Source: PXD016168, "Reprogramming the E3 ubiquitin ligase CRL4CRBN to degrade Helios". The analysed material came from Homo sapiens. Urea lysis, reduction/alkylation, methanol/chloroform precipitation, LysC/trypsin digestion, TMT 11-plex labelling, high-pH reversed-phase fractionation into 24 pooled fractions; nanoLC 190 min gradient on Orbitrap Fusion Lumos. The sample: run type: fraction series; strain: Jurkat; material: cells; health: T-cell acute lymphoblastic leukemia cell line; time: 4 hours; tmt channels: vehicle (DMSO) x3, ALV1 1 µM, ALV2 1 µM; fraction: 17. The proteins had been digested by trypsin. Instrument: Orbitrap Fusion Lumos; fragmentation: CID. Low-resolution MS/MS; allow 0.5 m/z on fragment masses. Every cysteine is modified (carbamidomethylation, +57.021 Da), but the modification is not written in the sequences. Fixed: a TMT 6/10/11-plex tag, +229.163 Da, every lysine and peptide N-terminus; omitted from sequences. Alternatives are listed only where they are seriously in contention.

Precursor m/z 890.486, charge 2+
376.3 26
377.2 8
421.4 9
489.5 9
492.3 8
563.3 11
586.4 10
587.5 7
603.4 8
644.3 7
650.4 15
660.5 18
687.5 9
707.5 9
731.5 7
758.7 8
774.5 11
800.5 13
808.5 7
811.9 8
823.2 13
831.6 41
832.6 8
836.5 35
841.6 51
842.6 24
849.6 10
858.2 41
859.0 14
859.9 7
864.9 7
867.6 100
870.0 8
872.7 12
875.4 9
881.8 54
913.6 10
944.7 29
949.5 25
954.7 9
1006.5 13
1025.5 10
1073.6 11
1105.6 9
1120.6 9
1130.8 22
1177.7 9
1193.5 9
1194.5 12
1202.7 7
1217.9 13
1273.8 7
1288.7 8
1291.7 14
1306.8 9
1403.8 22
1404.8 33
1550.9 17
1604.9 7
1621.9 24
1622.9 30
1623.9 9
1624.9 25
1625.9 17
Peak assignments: 376.3 y1 +K; 489.5 y2 +I; 603.4 y3 +N; 660.5 y4 +G; 774.5 y5 +N; 831.6 y6 +G; 944.7 y7 +L; 1073.6 y8 +E; 1130.8 y9 +G; 1288.7 y11 +AS; 1403.8 y12 +S[Formyl]; 492.3 b2 +FS[Formyl]; 563.3 b3 +A; 650.4 b4 +S; 707.5 b5 +G; 836.5 b6 +E; 949.5 b7 +L; 1006.5 b8 +G; 1120.6 b9 +N; 1177.7 b10 +G; 1291.7 b11 +N; 1404.8 b12 +I; 586.4 y3-17; 1273.8 b11-18; 808.5 a6; 881.8 p-18^2+; 832.6 y6 isotope
Match: FS[Formyl]ASGELGNGNIK, probable
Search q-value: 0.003
Organism: Homo sapiens
Order not shown by the fragments: none